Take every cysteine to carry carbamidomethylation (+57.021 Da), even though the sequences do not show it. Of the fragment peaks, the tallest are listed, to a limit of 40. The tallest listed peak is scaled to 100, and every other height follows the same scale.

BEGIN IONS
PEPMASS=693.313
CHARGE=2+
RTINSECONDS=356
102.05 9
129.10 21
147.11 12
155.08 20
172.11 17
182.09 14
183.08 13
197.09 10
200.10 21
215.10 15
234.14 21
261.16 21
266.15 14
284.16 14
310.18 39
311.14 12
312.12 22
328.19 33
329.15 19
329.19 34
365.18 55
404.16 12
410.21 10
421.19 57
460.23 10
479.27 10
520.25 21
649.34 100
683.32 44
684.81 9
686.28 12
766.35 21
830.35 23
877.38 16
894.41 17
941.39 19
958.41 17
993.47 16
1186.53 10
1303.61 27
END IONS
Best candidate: QAEVQM[+15.9949]YVCNK [99%]
Chemical formula: C57H92N16O20S2
Calculated mass: 1384.6115 Da
Backbone bonds with an ion: 9 of 10
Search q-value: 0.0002
Annotated peaks: 147.11 = y1 | 261.16 = y2 | 421.19 = y3 | 520.25 = y4 | 683.32 = y5 | 830.35 = y6 | 958.41 = y7 | 1186.53 = y9 | 200.10 = b2 | 329.15 = b3 | 129.10 = y1-H2O | 404.16 = y3-NH3 | 766.35 = y6-CH4SO | 894.41 = y7-CH4SO | 941.39 = y7-NH3 | 993.47 = y8-CH4SO | 182.09 = b2-H2O | 183.08 = b2-NH3 | 311.14 = b3-H2O | 312.12 = b3-NH3 | 686.28 = b6-NH3 | 172.11 = a2 | 102.05 = immonium E

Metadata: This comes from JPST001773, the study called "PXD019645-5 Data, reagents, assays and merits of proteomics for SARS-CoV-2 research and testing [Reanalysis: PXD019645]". Enzyme: trypsin. These spectra were measured on Orbitrap Fusion Lumos.